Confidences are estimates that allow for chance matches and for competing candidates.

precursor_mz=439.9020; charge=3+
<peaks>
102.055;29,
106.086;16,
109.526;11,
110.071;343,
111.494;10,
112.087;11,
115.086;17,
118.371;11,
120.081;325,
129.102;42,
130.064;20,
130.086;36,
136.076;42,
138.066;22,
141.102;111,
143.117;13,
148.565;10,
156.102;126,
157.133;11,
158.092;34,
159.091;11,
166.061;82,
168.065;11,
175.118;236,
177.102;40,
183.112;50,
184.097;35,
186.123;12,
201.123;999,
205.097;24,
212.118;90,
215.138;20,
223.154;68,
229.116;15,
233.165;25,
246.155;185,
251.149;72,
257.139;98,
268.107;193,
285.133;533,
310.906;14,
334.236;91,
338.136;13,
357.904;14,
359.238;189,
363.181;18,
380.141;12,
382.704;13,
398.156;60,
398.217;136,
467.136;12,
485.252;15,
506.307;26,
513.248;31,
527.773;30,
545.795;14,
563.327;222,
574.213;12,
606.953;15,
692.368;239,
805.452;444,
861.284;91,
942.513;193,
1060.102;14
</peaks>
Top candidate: DIFHLEGFLAR - high, 99%
Modifications: none
Calculated mass: 1316.6877 Da
Intensity explained: 76%
Bond coverage: 9 of 10
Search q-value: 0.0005
Neutral mass: 1316.684 Da
Order taken from the database: D1-I2
Fragment annotation: 175.118 y_1 | 246.155 y_2 | 359.238 y_3 | 506.307 y_4 | 563.327 y_5 | 692.368 y_6 | 805.452 y_7 | 942.513 y_8 | 229.116 b_2 | 513.248 b_4 | 158.092 y_1-NH3 | 527.773 b_9-H2O++ | 201.123 a_2 | 485.252 a_4 | 177.102 internal-GF-CO | 205.097 internal-GF | 223.154 internal-HL-CO | 251.149 internal-HL | 257.139 internal-FH-CO | 285.133 internal-FH | 398.217 internal-IFH | 102.055 immonium E | 110.071 immonium H | 112.087 immonium R-NH3 | 120.081 immonium F

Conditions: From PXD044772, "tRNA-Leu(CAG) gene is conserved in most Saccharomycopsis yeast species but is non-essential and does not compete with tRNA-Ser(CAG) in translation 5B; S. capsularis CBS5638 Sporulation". Species of origin: Saccharomycopsis capsularis. Sample conditions: strain: CBS5638; material: cells; treatment: sporulation; time: 24 days; medium: YM agar. Proteolytic enzyme: trypsin. The instrument was Q Exactive. Fragment m/z values are singly charged equivalents where a charge could be assigned, and as recorded otherwise.